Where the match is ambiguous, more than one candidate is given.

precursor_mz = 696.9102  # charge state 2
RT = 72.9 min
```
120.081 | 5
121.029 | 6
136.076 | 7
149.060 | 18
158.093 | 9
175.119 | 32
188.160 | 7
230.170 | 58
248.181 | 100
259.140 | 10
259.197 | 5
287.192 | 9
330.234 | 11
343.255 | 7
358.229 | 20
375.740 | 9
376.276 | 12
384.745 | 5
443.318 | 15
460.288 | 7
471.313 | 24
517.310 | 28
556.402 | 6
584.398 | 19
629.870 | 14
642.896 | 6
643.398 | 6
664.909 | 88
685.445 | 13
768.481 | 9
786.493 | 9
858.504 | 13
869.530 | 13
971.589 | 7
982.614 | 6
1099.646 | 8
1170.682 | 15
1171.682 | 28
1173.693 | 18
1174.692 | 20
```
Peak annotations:
664.909  prec-CH4SO^2
230.170  tag ion
175.119  y_1
471.313  b_3
358.229  b_2
584.398  b_4
443.318  a_3
685.445  b_5
858.504  y_8-CH4SO
869.530  b_7-CH4SO
330.234  a_2
259.140  y_2-NH3
158.093  y_1-NH3
287.192  b_1
786.493  b_6
768.481  b_6-H2O
1099.646  b_9-H2O
460.288  y_4
971.589  y_9-CH4SO
556.402  a_4
982.614  b_8-CH4SO
259.197  a_1
Plausible peptides: {"(tmt)-GAILTTM(ox)LATR": "near certain"}
Mods: a TMT 6/10/11-plex tag on the N-terminus and oxidation on M7
Calculated monoisotopic mass: 1391.8009 Da
Bonds covered: 8 of 10
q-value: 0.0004
Measured neutral mass: 1391.806 Da
Order not shown by the fragments: L8-T10

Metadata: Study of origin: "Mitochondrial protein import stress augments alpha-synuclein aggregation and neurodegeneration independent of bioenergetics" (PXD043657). The material is from Mus musculus. Recorded for this sample: material: spinal cord, Triton X-100 insoluble fraction; extract: 0.5% Triton X-100 insoluble fraction. Protease: trypsin. The mass spectrometer used for acquisition was Orbitrap Fusion Lumos.